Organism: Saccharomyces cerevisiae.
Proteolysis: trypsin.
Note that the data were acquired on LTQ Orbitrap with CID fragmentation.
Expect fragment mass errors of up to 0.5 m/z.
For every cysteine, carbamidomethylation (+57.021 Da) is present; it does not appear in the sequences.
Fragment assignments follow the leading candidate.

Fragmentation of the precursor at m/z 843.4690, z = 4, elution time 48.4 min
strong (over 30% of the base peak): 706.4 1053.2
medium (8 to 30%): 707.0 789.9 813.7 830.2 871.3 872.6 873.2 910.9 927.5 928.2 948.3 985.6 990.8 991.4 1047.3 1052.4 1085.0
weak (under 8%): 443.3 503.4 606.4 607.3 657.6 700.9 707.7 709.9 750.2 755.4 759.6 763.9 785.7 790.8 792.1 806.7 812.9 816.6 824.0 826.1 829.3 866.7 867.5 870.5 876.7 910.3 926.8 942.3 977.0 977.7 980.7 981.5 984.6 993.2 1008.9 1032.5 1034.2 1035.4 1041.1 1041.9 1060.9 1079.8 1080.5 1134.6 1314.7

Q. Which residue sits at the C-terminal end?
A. Lysine, i.e. K.

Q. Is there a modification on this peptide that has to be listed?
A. Yes, namely a SILAC label on K11, a SILAC label on K21, a SILAC label on K25 and a SILAC label on K30.

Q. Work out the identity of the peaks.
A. 503.4 y5, 706.4 y7, 1052.4 y10, 1314.7 y12, 813.7 y15(2+), 871.3 y16(2+), 927.5 y17(2+), 1041.1 y19(2+), 830.2 y22(3+), 910.9 y24(3+), 948.3 y25(3+), 1053.2 y28(3+), 755.4 b7, 873.2 y23(3+) or b15(2+)

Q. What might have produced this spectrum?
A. TLGEQLIENCK[+4.0251]QVLDVDPVYK[+4.0251]DVAK[+4.0251]PTGPK[+4.0251]
Conf.: 0.99
Other possibilities: none